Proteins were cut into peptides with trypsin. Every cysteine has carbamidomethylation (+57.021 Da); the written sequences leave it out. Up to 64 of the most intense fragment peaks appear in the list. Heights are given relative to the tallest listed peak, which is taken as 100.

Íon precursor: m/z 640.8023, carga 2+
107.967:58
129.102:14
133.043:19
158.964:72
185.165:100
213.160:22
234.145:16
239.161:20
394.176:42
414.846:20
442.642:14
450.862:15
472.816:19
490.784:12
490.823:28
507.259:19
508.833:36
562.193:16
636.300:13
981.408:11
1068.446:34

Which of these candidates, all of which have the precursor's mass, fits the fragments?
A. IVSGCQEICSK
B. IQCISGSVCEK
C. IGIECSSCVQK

IVSGCQEICSK (A).

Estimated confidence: 99%
Peak annotations:
234.145  y(2)
394.176  y(3)
507.259  y(4)
636.300  y(5)
981.408  y(8)
1068.446  y(9)
213.160  b(2)
129.102  y(1)-H2O
185.165  a(2)
133.043  imm. C(cam)